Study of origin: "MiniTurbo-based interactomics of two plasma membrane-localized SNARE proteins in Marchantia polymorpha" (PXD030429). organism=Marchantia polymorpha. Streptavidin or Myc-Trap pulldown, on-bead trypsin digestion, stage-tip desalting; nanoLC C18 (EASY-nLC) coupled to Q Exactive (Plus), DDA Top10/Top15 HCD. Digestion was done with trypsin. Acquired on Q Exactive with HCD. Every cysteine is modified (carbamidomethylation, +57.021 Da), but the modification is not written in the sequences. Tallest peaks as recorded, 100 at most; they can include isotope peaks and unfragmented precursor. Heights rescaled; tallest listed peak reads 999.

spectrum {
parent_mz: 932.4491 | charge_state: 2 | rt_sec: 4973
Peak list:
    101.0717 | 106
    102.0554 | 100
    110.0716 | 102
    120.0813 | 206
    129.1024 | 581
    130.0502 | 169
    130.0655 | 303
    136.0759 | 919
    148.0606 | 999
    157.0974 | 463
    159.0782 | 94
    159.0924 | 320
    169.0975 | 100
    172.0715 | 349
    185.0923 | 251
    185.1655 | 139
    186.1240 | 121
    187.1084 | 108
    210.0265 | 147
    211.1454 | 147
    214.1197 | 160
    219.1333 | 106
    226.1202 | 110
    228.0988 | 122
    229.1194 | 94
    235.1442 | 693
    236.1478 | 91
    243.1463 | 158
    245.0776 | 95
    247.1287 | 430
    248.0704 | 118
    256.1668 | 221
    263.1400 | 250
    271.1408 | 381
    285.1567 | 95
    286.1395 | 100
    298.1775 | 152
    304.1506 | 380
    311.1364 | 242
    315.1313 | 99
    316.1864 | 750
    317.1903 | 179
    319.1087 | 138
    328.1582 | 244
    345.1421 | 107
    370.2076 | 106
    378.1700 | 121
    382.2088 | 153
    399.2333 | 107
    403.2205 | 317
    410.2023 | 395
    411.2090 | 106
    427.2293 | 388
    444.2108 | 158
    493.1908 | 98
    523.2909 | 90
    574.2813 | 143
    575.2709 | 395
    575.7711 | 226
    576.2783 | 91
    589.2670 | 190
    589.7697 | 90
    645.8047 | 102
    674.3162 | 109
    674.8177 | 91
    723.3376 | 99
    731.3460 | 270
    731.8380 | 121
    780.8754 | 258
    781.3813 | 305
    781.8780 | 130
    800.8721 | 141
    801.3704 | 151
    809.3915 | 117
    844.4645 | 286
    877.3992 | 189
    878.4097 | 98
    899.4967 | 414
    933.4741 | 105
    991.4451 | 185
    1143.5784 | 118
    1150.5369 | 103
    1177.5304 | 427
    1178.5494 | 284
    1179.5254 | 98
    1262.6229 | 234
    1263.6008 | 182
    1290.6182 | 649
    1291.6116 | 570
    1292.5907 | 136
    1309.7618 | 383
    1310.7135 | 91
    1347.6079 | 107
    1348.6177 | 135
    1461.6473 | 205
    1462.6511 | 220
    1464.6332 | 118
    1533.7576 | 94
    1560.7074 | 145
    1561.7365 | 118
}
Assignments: {"148.0606": "y(1) +E", "247.1287": "y(2) +V", "304.1506": "y(3) +G", "403.2205": "y(4) +V", "574.2813": "y(6) +GN", "1143.5784": "y(10)", "263.1400": "b(2) +VY", "378.1700": "b(3) +D", "493.1908": "b(4) +D", "877.3992": "b(7) +EVR", "991.4451": "b(8) +N", "1177.5304": "b(9) +W", "589.2670": "b(9)++", "1290.6182": "b(10) +I", "645.8047": "b(10)++", "1347.6079": "b(11) +G", "674.3162": "b(11)++", "1461.6473": "b(12) +N", "731.3460": "b(12)++", "780.8754": "b(13)++ +V", "809.3915": "b(14)++ +G", "130.0502": "y(1)-H2O", "229.1194": "y(2)-H2O", "286.1395": "y(3)-H2O", "800.8721": "b(14)-NH3++", "235.1442": "a(2)", "1262.6229": "a(10)", "256.1668": "int VGV", "271.1408": "int GNV", "285.1567": "int IGN", "370.2076": "int NVGV", "102.0554": "immonium E", "136.0759": "immonium Y", "159.0924": "immonium W", "236.1478": "a(2) 13C", "589.7697": "b(9)++ 13C", "674.8177": "b(11)++ 13C", "781.3813": "b(13)++ 13C", "781.8780": "b(13)++ 13C2", "801.3704": "b(14)-NH3++ 13C", "878.4097": "b(7) 13C", "1291.6116": "b(10) 13C", "1348.6177": "b(11) 13C", "1462.6511": "b(12) 13C"}
Peptide call: VYDDEVRNWIGNVGVE
Assignment confidence: 0.99
PTMs: none
Molecular formula: C82H122N22O28
Matched intensity: 51%
Cleavages seen: 13 of 15
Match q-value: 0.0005
Observed mass: 1862.884 Da
Residues the ladder does not order: V1-Y2, E5-V6